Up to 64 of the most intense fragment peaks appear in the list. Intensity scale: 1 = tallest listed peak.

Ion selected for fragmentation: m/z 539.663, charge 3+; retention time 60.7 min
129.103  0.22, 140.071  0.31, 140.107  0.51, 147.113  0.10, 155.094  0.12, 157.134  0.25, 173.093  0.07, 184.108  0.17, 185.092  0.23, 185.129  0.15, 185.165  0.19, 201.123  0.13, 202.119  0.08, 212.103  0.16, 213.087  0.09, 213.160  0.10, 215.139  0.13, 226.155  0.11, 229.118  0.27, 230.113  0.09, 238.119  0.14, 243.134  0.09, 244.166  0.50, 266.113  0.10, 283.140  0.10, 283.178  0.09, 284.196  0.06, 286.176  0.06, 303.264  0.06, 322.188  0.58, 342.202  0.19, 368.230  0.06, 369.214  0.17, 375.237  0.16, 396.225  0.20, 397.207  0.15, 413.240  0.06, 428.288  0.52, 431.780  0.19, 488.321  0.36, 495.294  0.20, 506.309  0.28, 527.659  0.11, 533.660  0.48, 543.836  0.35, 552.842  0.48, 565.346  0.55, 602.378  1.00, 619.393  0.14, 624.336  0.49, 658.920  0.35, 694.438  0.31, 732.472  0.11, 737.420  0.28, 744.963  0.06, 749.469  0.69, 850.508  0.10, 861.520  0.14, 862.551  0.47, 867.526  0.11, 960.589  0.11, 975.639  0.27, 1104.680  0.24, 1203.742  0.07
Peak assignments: 147.113 y1; 244.166 y2; 428.288 y3; 565.346 y4; 283.178 y4 2+; 749.469 y5; 375.237 y5 2+; 862.551 y6; 431.780 y6 2+; 975.639 y7; 488.321 y7 2+; 1104.680 y8; 552.842 y8 2+; 1203.742 y9; 602.378 y9 2+; 658.920 y10 2+; 694.438 y11 2+; 744.963 y12 2+; 230.113 b2; 129.103 y1-H2O; 226.155 y2-H2O; 543.836 y8-H2O 2+; 212.103 b2-H2O; 213.087 b2-NH3; 283.140 b3-H2O; 396.225 b4-H2O; 397.207 b4-NH3; 495.294 b5-H2O; 624.336 b6-H2O; 737.420 b7-H2O; 850.508 b8-H2O; 202.119 a2; 533.660 p-H2O 3+; 157.134 internal-AL-CO; 173.093 internal-TA; 185.129 internal-AL; 185.165 internal-LV-CO; 201.123 internal-VE-CO; 213.160 internal-LV; 215.139 internal-EL-CO; 229.118 internal-VE; 243.134 internal-EL; 284.196 internal-ALV; 286.176 internal-TAL; 322.188 internal-K(prop)H; 342.202 internal-LVE; 413.240 internal-ALVE; 506.309 internal-K(prop)HK(prop); 619.393 internal-LK(prop)HK(prop)
ID: QTALVELLK(prop)HK(prop)PK
Chance of being right: 0.90
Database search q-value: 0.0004
From protein: Albumin (ALB, P02769)
Residues: 549-561
Measured neutral mass: 1615.967 Da

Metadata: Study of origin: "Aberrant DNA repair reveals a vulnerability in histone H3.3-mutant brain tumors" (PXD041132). The biological material was derived from Homo sapiens. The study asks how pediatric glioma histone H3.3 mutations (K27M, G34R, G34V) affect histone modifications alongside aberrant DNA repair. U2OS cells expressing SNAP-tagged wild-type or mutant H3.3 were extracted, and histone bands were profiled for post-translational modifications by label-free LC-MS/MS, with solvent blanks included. Recorded for this sample: strain: U2OS; material: cells (histone gel bands from total extract). Enzymatic digestion was performed using trypsin. Fragmentation by HCD; spectra measured on Q Exactive HF.